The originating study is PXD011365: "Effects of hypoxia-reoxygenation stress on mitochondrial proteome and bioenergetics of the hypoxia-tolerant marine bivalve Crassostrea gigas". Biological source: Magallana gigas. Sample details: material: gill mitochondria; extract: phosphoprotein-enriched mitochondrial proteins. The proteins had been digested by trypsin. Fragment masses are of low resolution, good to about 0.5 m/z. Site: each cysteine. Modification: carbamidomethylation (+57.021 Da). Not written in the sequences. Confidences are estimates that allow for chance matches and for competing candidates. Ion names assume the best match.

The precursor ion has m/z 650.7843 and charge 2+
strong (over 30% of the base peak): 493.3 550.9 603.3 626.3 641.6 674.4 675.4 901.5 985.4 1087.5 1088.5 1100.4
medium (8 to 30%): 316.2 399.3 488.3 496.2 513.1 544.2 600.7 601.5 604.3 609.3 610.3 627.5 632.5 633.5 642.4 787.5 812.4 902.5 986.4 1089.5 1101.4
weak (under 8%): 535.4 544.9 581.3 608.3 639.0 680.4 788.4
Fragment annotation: y7 = 985.4; y7++ = 493.3; y8 = 1100.4; y8++ = 550.9; b3 = 316.2; precursor-H2O++ = 641.6; y7 iso1 = 986.4; y8 iso1 = 1101.4
First choice: TVDPCQDFYR
Match confidence: strong, 90%
Also possible: n/a
Modifications: only the fixed ones
Formula: C56H81N15O19S
Error: -1.0 ppm
Intensity explained: 33%
Measured neutral mass: 1299.554 Da